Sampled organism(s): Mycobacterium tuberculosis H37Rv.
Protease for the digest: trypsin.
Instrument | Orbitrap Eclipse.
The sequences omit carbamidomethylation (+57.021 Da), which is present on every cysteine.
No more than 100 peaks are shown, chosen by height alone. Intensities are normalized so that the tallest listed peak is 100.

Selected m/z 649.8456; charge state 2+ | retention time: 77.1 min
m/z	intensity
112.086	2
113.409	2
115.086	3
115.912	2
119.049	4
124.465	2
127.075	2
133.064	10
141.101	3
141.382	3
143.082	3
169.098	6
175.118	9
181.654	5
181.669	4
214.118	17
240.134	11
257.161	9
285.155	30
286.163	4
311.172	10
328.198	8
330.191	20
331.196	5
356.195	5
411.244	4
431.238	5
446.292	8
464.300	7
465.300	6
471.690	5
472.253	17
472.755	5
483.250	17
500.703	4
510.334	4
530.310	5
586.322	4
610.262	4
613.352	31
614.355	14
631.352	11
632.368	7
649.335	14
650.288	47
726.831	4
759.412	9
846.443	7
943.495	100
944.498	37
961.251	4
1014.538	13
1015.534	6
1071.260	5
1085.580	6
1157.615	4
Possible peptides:
#1 AAAAAPSGTAVGAGAR	99%
Mods: none
Calculated monoisotopic mass: 1297.6739 Da
Bonds covered: 9 of 15
Source protein: ESX-1 secretion-associated protein EspK (espK, P9WJC1)
Protein's organism: Mycobacterium tuberculosis
Neutral mass: 1297.677 Da
Order not shown by the fragments: G8-A10, G12-A15
Fragment ions:
175.118	y1
431.238	y5
530.310	y6
759.412	y9
846.443	y10
943.495	y11
472.253	y11²⁺
1014.538	y12
1085.580	y13
143.082	b2
214.118	b3
285.155	b4
356.195	b5
115.086	a2
257.161	a4
328.198	a5
169.098	int(AP)
240.134	int(AAP)
311.172	int(AAAP)
112.086	immonium R-NH3
472.755	y11²⁺+i
944.498	y11+i
1015.534	y12+i